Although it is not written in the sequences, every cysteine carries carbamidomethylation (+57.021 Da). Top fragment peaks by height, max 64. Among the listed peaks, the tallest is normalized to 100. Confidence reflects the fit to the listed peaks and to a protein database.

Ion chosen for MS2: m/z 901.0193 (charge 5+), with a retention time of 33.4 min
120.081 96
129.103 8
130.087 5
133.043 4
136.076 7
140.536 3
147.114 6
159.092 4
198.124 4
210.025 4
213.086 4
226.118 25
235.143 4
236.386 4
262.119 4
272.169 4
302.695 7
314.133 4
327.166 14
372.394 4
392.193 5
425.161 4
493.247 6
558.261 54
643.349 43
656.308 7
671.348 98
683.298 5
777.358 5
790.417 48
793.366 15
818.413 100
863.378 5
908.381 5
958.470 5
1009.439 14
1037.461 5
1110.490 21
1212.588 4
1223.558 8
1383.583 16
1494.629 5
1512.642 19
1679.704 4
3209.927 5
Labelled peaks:
147.114 → y1 +K
392.193 → y4 +GGM
493.247 → y5 +T
656.308 → y6 +Y
793.366 → y7 +H
908.381 → y8 +D
1009.439 → y9 +T
1110.490 → y10 +T
1223.558 → y11 +L
1383.583 → y12 +C
1512.642 → y13 +E
863.378 → y15^2 +NV
558.261 → b5
671.348 → b6 +L
818.413 → b7 +F
129.103 → y1-H2O
130.087 → y1-NH3
683.298 → y12-H2O^2
1494.629 → y13-H2O
327.166 → b6-H2O^2
643.349 → a6
790.417 → a7
198.124 → internal-PQ-CO
213.086 → internal-PD
226.118 → internal-PQ
262.119 → internal-FN
314.133 → internal-PDT
120.081 → immonium F
133.043 → immonium C(cam)
136.076 → immonium Y
159.092 → immonium W
Best hit: RDTANLFPQTSLTLHM[Oxidation]WPDTEGTFNVECLTTDHYTGGMK - 0.90
Modifications: oxidation on M16; Elemental formula: C195H294N52O65S3; Calculated monoisotopic mass: 4500.0461 Da; Mass error: +3.1 ppm; Bonds covered: 15 of 38; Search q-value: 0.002; Protein: Ceruloplasmin (CP, P00450); Species: Homo sapiens

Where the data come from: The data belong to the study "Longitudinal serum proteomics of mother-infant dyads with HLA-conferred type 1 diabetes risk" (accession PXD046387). The sample was sourced from Homo sapiens. Sample conditions: material: serum; clinical group: HLA-conferred type 1 diabetes risk. enzyme=trypsin. Recorded with HCD fragmentation (instrument: Q Exactive HF).